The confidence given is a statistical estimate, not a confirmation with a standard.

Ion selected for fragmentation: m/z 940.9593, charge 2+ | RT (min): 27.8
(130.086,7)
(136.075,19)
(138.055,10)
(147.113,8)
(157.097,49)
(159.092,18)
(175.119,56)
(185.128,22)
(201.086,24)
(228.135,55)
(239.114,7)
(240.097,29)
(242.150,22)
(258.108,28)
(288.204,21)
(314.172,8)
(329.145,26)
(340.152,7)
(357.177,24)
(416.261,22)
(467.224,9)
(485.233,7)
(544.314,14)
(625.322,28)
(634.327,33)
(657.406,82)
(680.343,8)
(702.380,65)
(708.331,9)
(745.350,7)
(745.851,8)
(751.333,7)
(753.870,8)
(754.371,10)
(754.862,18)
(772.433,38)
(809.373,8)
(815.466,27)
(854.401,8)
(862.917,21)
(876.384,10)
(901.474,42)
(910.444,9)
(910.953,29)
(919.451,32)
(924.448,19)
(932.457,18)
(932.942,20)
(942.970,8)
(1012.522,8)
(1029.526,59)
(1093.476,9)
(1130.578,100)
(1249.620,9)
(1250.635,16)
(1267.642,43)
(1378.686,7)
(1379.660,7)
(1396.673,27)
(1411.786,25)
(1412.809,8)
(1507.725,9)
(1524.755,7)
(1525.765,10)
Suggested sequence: [Carbamyl]-IAEQEHTQEDLQQLR
Est. probability: 99%
Next best: nothing close
Modifications: carbamylation on the N-terminus | Chemical formula: C77H125N25O30 | Theoretical neutral mass: 1879.9024 Da | Precursor error: +0.9 ppm | Explained intensity: 69% | Bonds covered: 14 of 14 | Source protein: Microtubule-actin cross-linking factor 1, isoforms 1/2/3/4/5 (MACF1, Q9UPN3) | Position in protein: 1091-1105 | Taxon: Homo sapiens | Precursor neutral mass: 1879.904 Da
Fragment matches: 157.10 b1, 175.12 y1, 201.09 int AE, 228.14 b2, 239.11 int HT, 240.10 int EQ-H2O, 242.15 int LQ, 258.11 int EQ, 288.20 y2, 329.15 int AEQ, 357.18 b3, 416.26 y3, 467.22 b4-H2O, 485.23 b4, 544.31 y4, 625.32 y10-H2O 2+, 634.33 y10 2+, 657.41 y5, 751.33 b6, 753.87 y12-H2O 2+, 754.37 y12-NH3 2+, 772.43 y6, 854.40 y14-NH3 2+, 862.92 y14 2+, 901.47 y7, 932.46 prec-NH3 2+, 1012.52 y8-NH3, 1029.53 y8, 1130.58 y9, 1249.62 y10-H2O, 1267.64 y10, 1378.69 y11-H2O, 1379.66 y11-NH3, 1396.67 y11, 1507.73 y12-NH3, 1524.76 y12, 1525.77 y12 13C

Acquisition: The analysed material came from Homo sapiens. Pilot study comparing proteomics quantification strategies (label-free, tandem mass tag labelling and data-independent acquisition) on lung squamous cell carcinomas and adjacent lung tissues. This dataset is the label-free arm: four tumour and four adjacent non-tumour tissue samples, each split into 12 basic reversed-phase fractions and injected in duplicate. Experimental condition: material: lung tissue; clinical group: adjacent non-tumor lung; method: label-free LC-MS/MS, Q Exactive, basic reversed-phase fractionation; fraction: bRPLC fraction 12. For digestion, trypsin was used. Fragmentation: HCD.